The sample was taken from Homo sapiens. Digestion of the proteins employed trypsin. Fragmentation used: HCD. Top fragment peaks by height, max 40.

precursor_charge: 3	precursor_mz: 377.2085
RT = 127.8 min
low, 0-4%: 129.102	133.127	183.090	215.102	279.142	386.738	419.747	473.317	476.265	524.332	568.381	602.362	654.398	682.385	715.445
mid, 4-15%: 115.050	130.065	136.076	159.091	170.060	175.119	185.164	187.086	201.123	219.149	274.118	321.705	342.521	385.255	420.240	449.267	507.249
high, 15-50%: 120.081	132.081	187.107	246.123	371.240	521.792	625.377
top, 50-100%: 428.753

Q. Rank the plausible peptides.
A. SWDVTRPLR 0.99

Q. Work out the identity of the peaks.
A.
m/z 159.091: imm. W
m/z 175.119: y1
m/z 187.107: internal DV-CO
m/z 201.123: internal VT
m/z 215.102: internal DV
m/z 246.123: a2
m/z 274.118: b2
m/z 321.705: y5^2+
m/z 371.240: y6^2+
m/z 385.255: y3
m/z 419.747: y7-H2O^2+
m/z 420.240: y7-NH3^2+
m/z 428.753: y7^2+
m/z 521.792: y8^2+
m/z 524.332: y4-NH3
m/z 625.377: y5-NH3

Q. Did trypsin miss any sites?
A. None were missed.